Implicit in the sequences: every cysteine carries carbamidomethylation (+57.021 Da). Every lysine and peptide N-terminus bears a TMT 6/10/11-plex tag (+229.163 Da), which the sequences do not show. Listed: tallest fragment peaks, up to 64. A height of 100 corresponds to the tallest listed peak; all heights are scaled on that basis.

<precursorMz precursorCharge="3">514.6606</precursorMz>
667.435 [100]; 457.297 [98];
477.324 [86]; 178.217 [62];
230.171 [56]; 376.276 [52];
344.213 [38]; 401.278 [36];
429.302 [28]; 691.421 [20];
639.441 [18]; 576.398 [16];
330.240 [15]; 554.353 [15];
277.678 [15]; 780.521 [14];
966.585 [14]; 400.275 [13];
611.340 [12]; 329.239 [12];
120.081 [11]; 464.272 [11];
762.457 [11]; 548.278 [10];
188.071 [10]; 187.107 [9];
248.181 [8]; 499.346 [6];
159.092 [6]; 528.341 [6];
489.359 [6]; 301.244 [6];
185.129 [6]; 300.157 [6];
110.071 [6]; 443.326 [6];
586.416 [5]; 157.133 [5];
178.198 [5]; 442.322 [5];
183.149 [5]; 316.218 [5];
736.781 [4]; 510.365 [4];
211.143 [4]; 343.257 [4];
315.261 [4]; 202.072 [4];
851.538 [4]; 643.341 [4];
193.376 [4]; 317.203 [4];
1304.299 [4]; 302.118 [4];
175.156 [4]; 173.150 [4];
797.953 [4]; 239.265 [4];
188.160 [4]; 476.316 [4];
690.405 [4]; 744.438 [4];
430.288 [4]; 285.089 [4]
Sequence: VQPLLISADK
Confidence: 0.98
Could also be: nothing close
Precursor error: +0.4 ppm
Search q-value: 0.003
Protein: PHD finger protein 21B (Phf21b, Q8C966)
Residues: 178-187
Protein's organism: Mus musculus
Measured neutral mass: 1540.960 Da
Interpreted peaks:
667.435 [100] [b4]; 457.297 [98] [b2];
477.324 [86] [unassigned]; 178.217 [62] [unassigned];
230.171 [56] [intact tag]; 376.276 [52] [y1];
344.213 [38] [unassigned]; 401.278 [36] [unassigned];
429.302 [28] [a2]; 691.421 [20] [unassigned];
639.441 [18] [a4]; 576.398 [16] [unassigned];
330.240 [15] [unassigned]; 554.353 [15] [b3];
277.678 [15] [unassigned]; 780.521 [14] [b5];
966.585 [14] [unassigned]; 400.275 [13] [unassigned];
611.340 [12] [unassigned]; 329.239 [12] [b1];
120.081 [11] [unassigned]; 464.272 [11] [unassigned];
762.457 [11] [y5]; 548.278 [10] [unassigned];
188.071 [10] [unassigned]; 187.107 [9] [unassigned];
248.181 [8] [unassigned]; 499.346 [6] [unassigned];
159.092 [6] [unassigned]; 528.341 [6] [unassigned];
489.359 [6] [unassigned]; 301.244 [6] [a1];
185.129 [6] [unassigned]; 300.157 [6] [unassigned];
110.071 [6] [unassigned]; 443.326 [6] [unassigned];
586.416 [5] [unassigned]; 157.133 [5] [unassigned];
178.198 [5] [unassigned]; 442.322 [5] [unassigned];
183.149 [5] [unassigned]; 316.218 [5] [unassigned];
736.781 [4] [unassigned]; 510.365 [4] [unassigned];
211.143 [4] [unassigned]; 343.257 [4] [unassigned];
315.261 [4] [unassigned]; 202.072 [4] [unassigned];
851.538 [4] [unassigned]; 643.341 [4] [unassigned];
193.376 [4] [unassigned]; 317.203 [4] [unassigned];
1304.299 [4] [unassigned]; 302.118 [4] [unassigned];
175.156 [4] [unassigned]; 173.150 [4] [unassigned];
797.953 [4] [unassigned]; 239.265 [4] [unassigned];
188.160 [4] [unassigned]; 476.316 [4] [unassigned];
690.405 [4] [unassigned]; 744.438 [4] [unassigned];
430.288 [4] [unassigned]; 285.089 [4] [unassigned]

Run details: Organism: Mus musculus. Recorded for this sample: run type: fraction series; material: soleus muscle. Enzyme: trypsin. Fragment spectra were generated by HCD and measured on LTQ Orbitrap Elite.